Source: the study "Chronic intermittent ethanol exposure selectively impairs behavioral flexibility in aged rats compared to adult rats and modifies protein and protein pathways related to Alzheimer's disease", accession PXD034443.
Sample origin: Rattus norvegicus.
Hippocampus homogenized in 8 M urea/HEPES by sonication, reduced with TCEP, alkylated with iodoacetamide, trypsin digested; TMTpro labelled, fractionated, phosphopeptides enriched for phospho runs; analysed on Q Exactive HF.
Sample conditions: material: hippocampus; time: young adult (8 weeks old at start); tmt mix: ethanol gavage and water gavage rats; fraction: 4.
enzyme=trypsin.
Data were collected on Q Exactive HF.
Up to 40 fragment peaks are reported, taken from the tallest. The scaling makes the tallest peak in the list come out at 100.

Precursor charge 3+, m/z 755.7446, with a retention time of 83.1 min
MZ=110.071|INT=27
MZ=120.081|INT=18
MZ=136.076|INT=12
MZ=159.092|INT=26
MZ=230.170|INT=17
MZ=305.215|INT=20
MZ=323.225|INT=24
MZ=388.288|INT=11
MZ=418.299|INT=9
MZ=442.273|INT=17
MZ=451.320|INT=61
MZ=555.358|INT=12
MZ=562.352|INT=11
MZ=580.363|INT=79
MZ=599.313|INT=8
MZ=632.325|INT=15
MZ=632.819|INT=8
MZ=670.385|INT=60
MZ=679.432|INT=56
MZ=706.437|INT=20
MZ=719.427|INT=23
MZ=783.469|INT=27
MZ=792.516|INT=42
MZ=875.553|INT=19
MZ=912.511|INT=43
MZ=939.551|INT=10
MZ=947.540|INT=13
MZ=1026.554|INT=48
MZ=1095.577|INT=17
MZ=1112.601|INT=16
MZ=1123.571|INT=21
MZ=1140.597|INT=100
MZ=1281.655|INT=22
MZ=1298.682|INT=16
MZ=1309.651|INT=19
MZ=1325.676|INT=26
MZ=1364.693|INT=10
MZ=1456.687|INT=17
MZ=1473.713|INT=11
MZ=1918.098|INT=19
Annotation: y_1 (451.320), y_2 (580.363), y_3 (679.432), y_4 (792.516), y_5 (939.551), b_1 (442.273), b_2 (555.358), b_3 (670.385), b_4 (783.469), b_5 (912.511), b_6 (1026.554), b_7 (1140.597), b_9 (1473.713), y_2-H2O (562.352), y_5-CH4SO (875.553), b_7-NH3 (1123.571), b_8-NH3 (1309.651), b_9-NH3 (1456.687), a_7 (1112.601), Imm-H (110.071), Imm-W (159.092), intact tag (305.215)
Hits: {"[TMTpro]-HLDLENNWM[Oxidation]LVEK[TMTpro]": 0.99}
Modified residues: a TMTpro tag on the N-terminus, oxidation on M9 and a TMTpro tag on K13
Calculated monoisotopic mass: 2264.2120 Da
Precursor mass error: -0.0 ppm
Backbone bonds with an ion: 12 of 12
Measured neutral mass: 2264.212 Da
Order taken from the database: none